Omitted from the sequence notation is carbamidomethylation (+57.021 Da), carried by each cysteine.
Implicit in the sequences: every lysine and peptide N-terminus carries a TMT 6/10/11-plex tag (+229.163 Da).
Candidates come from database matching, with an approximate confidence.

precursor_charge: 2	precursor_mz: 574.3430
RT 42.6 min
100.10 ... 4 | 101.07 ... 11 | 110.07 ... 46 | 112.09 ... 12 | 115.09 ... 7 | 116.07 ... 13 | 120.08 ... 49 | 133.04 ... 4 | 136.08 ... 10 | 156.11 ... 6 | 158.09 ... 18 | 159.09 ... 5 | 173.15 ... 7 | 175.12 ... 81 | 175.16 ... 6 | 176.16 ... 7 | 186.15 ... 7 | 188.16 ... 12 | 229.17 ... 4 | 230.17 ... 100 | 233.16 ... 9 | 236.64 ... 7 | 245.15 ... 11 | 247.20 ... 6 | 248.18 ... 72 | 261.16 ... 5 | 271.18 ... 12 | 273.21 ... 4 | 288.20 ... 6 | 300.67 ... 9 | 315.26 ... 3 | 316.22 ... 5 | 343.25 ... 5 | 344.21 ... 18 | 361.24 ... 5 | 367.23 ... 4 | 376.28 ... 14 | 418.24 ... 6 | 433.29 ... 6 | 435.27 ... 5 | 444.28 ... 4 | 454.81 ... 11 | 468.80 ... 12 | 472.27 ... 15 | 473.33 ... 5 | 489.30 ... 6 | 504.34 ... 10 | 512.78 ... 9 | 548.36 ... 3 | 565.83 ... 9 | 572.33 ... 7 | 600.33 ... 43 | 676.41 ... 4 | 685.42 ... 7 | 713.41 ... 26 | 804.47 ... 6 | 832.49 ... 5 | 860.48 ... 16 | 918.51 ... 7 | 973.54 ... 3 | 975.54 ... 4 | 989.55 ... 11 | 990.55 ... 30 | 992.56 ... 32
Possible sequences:
  NQQIFLR (0.99)
PTMs: only the fixed ones; Formula: C49[13C]4H87N14[15N]O13; Matched intensity: 52%; Backbone bonds with an ion: 6 of 6; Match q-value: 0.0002; Organism: Oreochromis niloticus; Neutral mass: 1146.671 Da
Fragment ions:
100.10 ... 4 = unassigned | 101.07 ... 11 = Imm-Q | 110.07 ... 46 = unassigned | 112.09 ... 12 = Imm-R-NH3 | 115.09 ... 7 = unassigned | 116.07 ... 13 = unassigned | 120.08 ... 49 = Imm-F | 133.04 ... 4 = unassigned | 136.08 ... 10 = unassigned | 156.11 ... 6 = unassigned | 158.09 ... 18 = y1-NH3 | 159.09 ... 5 = unassigned | 173.15 ... 7 = unassigned | 175.12 ... 81 = y1 | 175.16 ... 6 = unassigned | 176.16 ... 7 = unassigned | 186.15 ... 7 = unassigned | 188.16 ... 12 = unassigned | 229.17 ... 4 = unassigned | 230.17 ... 100 = cleaved tag | 233.16 ... 9 = unassigned | 236.64 ... 7 = unassigned | 245.15 ... 11 = unassigned | 247.20 ... 6 = unassigned | 248.18 ... 72 = unassigned | 261.16 ... 5 = unassigned | 271.18 ... 12 = y2-NH3 | 273.21 ... 4 = unassigned | 288.20 ... 6 = y2 | 300.67 ... 9 = unassigned | 315.26 ... 3 = unassigned | 316.22 ... 5 = a1 | 343.25 ... 5 = unassigned | 344.21 ... 18 = b1 | 361.24 ... 5 = unassigned | 367.23 ... 4 = unassigned | 376.28 ... 14 = unassigned | 418.24 ... 6 = y3-NH3 | 433.29 ... 6 = unassigned | 435.27 ... 5 = y3 | 444.28 ... 4 = a2 | 454.81 ... 11 = unassigned | 468.80 ... 12 = unassigned | 472.27 ... 15 = b2 | 473.33 ... 5 = unassigned | 489.30 ... 6 = unassigned | 504.34 ... 10 = unassigned | 512.78 ... 9 = unassigned | 548.36 ... 3 = y4 | 565.83 ... 9 = precursor-NH3 2+ | 572.33 ... 7 = a3 | 600.33 ... 43 = b3 | 676.41 ... 4 = y5 | 685.42 ... 7 = a4 | 713.41 ... 26 = b4 | 804.47 ... 6 = y6 | 832.49 ... 5 = a5 | 860.48 ... 16 = b5 | 918.51 ... 7 = unassigned | 973.54 ... 3 = unassigned | 975.54 ... 4 = unassigned | 989.55 ... 11 = unassigned | 990.55 ... 30 = unassigned | 992.56 ... 32 = unassigned

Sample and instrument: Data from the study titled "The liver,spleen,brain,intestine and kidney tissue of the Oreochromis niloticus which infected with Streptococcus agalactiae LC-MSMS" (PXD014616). The biological material was derived from Oreochromis niloticus niloticus. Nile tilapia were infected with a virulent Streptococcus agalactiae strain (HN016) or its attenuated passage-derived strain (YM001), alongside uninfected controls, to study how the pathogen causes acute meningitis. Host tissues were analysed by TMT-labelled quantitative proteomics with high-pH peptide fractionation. Recorded for this sample: fraction: 10. Enzyme used for proteolysis: trypsin. Mass spectrometer: Q Exactive. Fragmentation method: HCD.